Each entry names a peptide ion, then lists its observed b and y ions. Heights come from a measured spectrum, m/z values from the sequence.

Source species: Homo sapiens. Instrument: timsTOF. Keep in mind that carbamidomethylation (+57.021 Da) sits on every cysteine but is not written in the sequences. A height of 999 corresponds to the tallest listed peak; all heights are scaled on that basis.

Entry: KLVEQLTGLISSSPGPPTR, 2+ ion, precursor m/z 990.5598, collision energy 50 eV
(624.346; 999) <y6>
(470.272; 978) <y4>
(527.294; 915) <y5>
(711.378; 747) <y7>
(885.442; 725) <y9>
(998.527; 715) <y10>
(869.509; 673) <b8>
(1269.680; 631) <y13>
(1269.741; 568) <b12>
(470.297; 536) <b4>
(1356.773; 284) <b13>
(373.219; 252) <y3>

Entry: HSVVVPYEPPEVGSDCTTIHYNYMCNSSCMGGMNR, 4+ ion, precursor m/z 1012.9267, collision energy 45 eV
(522.303; 999) <b5>
(423.235; 783) <b4>
(665.286; 708) <y6>
(911.462; 597) <b8>
(534.245; 589) <y5>
(782.420; 522) <b7>
(1521.092; 515) <y26++>
(1241.571; 500) <b22++>
(912.348; 470) <y8>
(1330.000; 440) <y22++>
(1408.045; 418) <y24++>
(619.356; 410) <b6>
(1234.610; 380) <b11>
(1569.619; 343) <y27++>
(825.316; 171) <y7>
(999.380; 75) <y9>

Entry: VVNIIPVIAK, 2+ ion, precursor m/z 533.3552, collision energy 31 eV
(527.355; 999) <y5>
(867.566; 807) <y8>
(640.439; 649) <y6>
(331.234; 576) <y3>
(313.187; 406) <b3>
(636.408; 384) <b6>
(753.523; 372) <y7>
(199.144; 356) <b2>
(426.271; 288) <b4>
(966.635; 102) <y9>

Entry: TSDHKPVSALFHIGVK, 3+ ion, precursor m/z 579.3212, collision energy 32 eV
(553.346; 999) <y5>
(518.775; 641) <b10++>
(774.438; 318) <y14++>
(383.198; 301) <b7++>
(817.954; 290) <y15++>
(285.138; 255) <b5++>
(660.838; 244) <b12++>
(700.414; 241) <y6>
(584.348; 227) <y11++>
(441.173; 219) <b4>
(535.821; 201) <y10++>
(745.891; 196) <b14++>
(884.535; 190) <y8>
(1167.688; 190) <y11>
(569.268; 187) <b5>
(303.203; 185) <y3>
(1036.542; 165) <b10>
(246.181; 159) <y2>
(416.287; 159) <y4>
(813.498; 159) <y7>
(1070.636; 156) <y10>
(795.425; 150) <b15++>
(717.380; 136) <b13++>
(971.567; 133) <y9>
(923.458; 122) <b9>
(592.309; 102) <b11++>
(666.321; 88) <b6>
(765.389; 71) <b7>

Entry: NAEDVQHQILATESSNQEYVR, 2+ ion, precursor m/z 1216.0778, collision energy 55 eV
(794.343; 999) <b7>
(1148.569; 936) <b10>
(437.251; 898) <y3>
(1035.485; 898) <b9>
(922.401; 759) <b8>
(895.427; 708) <y7>
(529.225; 683) <b5>
(430.157; 670) <b4>
(1396.670; 619) <y12>
(1219.607; 594) <b11>
(694.352; 405) <y5>
(1509.754; 240) <y13>

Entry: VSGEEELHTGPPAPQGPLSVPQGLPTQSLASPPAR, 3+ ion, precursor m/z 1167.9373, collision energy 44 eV
(898.944; 999) <b18++>
(760.415; 903) <y15++>
(527.294; 855) <y5>
(765.365; 842) <b15++>
(562.807; 806) <y11++>
(991.995; 722) <b20++>
(1124.606; 710) <y11>
(1189.603; 698) <b24++>
(926.505; 674) <y9>
(1099.600; 578) <y22++>
(987.044; 493) <y20++>
(1531.775; 445) <b31++>
(440.262; 361) <y4>
(343.209; 325) <y3>
(1519.823; 301) <y15>

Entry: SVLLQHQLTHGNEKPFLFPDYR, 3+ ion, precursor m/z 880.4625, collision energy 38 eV
(1050.026; 999) <y17++>
(793.426; 739) <b14++>
(1227.140; 721) <y20++>
(413.276; 704) <b4>
(697.330; 704) <y5>
(541.334; 669) <b5>
(527.771; 617) <y8++>
(338.182; 591) <y2>
(591.819; 530) <y9++>
(806.452; 478) <b7>
(300.192; 460) <b3>
(1094.089; 391) <b19++>
(1054.536; 382) <y8>
(678.393; 348) <b6>
(810.402; 287) <y13++>
(1020.584; 278) <b9>
(810.414; 174) <y6>
(1151.603; 96) <b20++>
(1311.673; 78) <y10>

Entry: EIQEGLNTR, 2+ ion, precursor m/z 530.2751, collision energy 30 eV
(689.358; 999) <y6>
(560.315; 755) <y5>
(390.210; 459) <y3>
(784.384; 309) <b7>
(817.416; 257) <y7>
(276.167; 240) <y2>
(371.193; 154) <b3>
(885.431; 154) <b8>
(503.294; 39) <y4>

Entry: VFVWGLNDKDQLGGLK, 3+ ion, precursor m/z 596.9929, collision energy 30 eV
(722.383; 999) <y13++>
(771.917; 672) <y14++>
(247.144; 666) <b2>
(487.269; 611) <y9++>
(858.504; 586) <y8>
(530.285; 524) <b9++>
(845.452; 524) <y15++>
(374.240; 426) <y4>
(615.382; 382) <y6>
(629.344; 364) <y12++>
(346.213; 265) <b3>
(487.324; 216) <y5>
(730.409; 185) <y7>

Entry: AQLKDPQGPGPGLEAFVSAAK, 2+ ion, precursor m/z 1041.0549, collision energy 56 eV
(556.309; 999) <b5>
(1259.674; 403) <b13>
(376.219; 380) <y4>
(313.187; 347) <b3>
(693.393; 338) <y7>
(992.516; 338) <b10>
(200.103; 319) <b2>
(475.287; 319) <y5>
(1243.668; 300) <y13>
(1146.590; 249) <b12>
(1146.615; 249) <y12>
(653.362; 211) <b6>
(838.442; 183) <b8>
(622.356; 94) <y6>

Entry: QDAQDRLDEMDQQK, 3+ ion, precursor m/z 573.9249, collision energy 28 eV
(738.841; 999) <y12++>
(315.130; 964) <b3>
(893.367; 947) <y7>
(518.257; 895) <y4>
(703.322; 739) <y11++>
(639.293; 704) <y10++>
(778.340; 695) <y6>
(649.297; 686) <y5>
(275.171; 530) <y2>
(796.354; 469) <y13++>
(443.188; 417) <b4>
(403.230; 382) <y3>
(1006.451; 330) <y8>